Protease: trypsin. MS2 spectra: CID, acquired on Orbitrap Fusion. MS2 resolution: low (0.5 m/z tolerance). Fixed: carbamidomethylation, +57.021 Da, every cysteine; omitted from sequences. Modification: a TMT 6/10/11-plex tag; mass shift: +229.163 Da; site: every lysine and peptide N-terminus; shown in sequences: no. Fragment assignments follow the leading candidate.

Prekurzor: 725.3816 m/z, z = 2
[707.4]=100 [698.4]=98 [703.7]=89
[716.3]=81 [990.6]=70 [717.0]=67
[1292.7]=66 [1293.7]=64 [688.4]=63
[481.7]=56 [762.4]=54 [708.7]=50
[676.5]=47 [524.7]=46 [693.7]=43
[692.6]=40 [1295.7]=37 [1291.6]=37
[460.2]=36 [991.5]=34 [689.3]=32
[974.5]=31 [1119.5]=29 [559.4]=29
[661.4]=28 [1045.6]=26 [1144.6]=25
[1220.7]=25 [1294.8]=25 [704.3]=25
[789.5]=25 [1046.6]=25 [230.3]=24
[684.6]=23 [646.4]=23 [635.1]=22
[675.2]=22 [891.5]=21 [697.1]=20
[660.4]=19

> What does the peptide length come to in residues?
10 amino acid residues.

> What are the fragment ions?
460.2 is b2 | 559.4 is b3 | 660.4 is a4 | 661.4 is y5 | 688.4 is b4 | 689.3 is b4 M+1 | 716.3 is precursor-H2O²⁺ | 762.4 is y6 | 789.5 is b5 | 891.5 is y7 | 990.6 is y8 | 991.5 is y8 M+1 | 1045.6 is b7 | 1119.5 is y9 | 1144.6 is b8

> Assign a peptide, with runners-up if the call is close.
TEVETQQVMR
Posterior probability: 0.99

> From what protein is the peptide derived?
5-azacytidine-induced protein 2 (AZI2, Q9H6S1), residues 140 to 149.

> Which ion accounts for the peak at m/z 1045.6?
The m/z 1045.6 peak is b7, meaning the first 7 residues (TEVETQQ), charge 1+.